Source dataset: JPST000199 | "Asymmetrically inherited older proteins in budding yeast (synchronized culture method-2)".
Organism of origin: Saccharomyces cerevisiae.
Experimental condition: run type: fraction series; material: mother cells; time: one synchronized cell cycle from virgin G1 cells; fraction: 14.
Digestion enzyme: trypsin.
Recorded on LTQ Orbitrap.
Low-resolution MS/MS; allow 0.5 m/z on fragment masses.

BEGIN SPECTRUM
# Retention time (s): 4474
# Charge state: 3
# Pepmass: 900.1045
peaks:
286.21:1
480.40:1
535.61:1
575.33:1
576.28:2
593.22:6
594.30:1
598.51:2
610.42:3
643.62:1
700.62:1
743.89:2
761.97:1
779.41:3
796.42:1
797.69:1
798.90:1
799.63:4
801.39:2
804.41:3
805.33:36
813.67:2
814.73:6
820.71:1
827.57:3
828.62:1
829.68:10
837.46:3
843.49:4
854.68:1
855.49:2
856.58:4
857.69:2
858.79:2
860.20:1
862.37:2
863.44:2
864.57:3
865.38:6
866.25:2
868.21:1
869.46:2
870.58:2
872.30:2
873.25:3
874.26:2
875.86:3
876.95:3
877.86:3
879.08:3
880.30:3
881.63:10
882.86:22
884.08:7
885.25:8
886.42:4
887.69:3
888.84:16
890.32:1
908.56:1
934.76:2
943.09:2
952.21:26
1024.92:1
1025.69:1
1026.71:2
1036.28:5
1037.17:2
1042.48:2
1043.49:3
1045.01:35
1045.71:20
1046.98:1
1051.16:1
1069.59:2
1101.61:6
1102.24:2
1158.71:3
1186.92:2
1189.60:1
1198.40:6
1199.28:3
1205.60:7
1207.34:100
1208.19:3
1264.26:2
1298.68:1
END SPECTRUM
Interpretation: NGNPNIWSSAGNSNTDHLNTPIVNR[Label:13C(6)]
Match confidence: 99%
Mods: a heavy SILAC label on R25
Monoisotopic mass: 2697.2951 Da
Matched intensity: 48%
Bond coverage: 9 of 24
Protein match: mRNA-binding protein PUF2 (PUF2, Q12221)
Species: Saccharomyces cerevisiae
Order not fixed by the main ion series: N1-G2, S8-A10, G11-N12, S13-D16, H17-R25
Matched peaks: {"610.42": "b6", "743.89": "y13++", "779.41": "b7-NH3", "805.33": "y22+++", "829.68": "y15++", "952.21": "y18++", "1045.01": "y19++", "1069.59": "y9", "1101.61": "y20++", "1158.71": "y21++", "1207.34": "y22++", "1264.26": "y23++"}